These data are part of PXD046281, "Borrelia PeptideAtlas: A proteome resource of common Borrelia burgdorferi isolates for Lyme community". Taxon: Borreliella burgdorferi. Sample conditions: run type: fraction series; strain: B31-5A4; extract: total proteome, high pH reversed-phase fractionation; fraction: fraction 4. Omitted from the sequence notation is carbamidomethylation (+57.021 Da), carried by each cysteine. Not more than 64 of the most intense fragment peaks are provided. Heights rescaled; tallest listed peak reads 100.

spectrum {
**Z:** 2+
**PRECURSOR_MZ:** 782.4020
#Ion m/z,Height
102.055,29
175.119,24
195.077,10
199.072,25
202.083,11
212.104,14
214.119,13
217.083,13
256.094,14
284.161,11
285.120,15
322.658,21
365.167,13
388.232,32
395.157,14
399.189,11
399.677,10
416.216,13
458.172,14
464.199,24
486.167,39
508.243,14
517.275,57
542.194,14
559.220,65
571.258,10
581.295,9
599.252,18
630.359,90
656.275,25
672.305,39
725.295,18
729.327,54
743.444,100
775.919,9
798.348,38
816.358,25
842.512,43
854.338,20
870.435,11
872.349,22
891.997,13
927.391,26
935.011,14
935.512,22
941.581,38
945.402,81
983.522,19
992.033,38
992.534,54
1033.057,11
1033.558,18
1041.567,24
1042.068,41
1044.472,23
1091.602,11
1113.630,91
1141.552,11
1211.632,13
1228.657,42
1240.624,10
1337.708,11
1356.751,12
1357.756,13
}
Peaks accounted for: no assignments
Proposed peptide: none found